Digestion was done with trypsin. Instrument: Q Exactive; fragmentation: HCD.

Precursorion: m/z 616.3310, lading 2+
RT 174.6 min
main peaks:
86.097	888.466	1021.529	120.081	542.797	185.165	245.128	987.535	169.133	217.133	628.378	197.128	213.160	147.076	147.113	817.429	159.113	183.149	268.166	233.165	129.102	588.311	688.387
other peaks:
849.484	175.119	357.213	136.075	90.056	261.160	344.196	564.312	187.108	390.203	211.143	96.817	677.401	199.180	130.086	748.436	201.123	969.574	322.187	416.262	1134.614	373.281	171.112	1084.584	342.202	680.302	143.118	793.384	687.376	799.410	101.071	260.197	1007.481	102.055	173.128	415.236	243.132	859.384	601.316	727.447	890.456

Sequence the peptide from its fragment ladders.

A neutral mass of 1230.647 Da follows from the precursor at m/z 616.3310 with charge 2+.

y-ion series, C-terminus onward, starting at 19.018 (water plus a proton):
y1 147.113: +128.095 = K
y2 260.197: +113.084 = L/I
y3 373.281: +113.084 = L/I
y ion 688.387: +315.106 = perhaps E + W (order unknown)
y ion 817.429: +129.042 = E
y ion 888.466: +71.037 = A
y ion 987.535: +99.069 = V
y ion 1084.584: +97.049 = P
Whole peptide (MH+) minus the last y ion: 147.07 = F

b series, read from the N-terminus, beginning at a proton (1.007):
b2 245.128: +244.121 = perhaps F + P, or L/I + M (order unknown)
b3 344.196: +99.068 = V
b4 415.236: +71.040 = A
b ion 859.384: +444.148 = a gap (residues unknown)
Subtracting water and the last b ion from MH+: 354.26 = a gap (residues unknown)

What the steps support is FPVAE[315.106 Da]LLK; they leave the rest open. L stands for leucine or isoleucine, which have the same mass.

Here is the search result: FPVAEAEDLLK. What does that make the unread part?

AED weighs 315.107, for the gap of 315.106.
Its calculated mass is 1230.650 Da, and the precursor gives 1230.647.

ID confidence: 99%
Assigned peaks: [(86.097, "L/I immonium"), (888.466, "y8"), (120.081, "F immonium"), (542.797, "y10^2"), (245.128, "b2"), (987.535, "y9"), (169.133, "internal-PV-CO"), (217.133, "a2"), (197.128, "internal-PV"), (147.113, "y1"), (817.429, "y7"), (268.166, "internal-PVA"), (129.102, "y1-H2O"), (688.387, "y6"), (344.196, "b3"), (130.086, "y1-NH3"), (373.281, "y3"), (171.112, "internal-VA"), (1084.584, "y10"), (342.202, "internal-DLL"), (143.118, "internal-VA-CO"), (260.197, "y2"), (102.055, "E immonium"), (415.236, "b4"), (859.384, "b8")]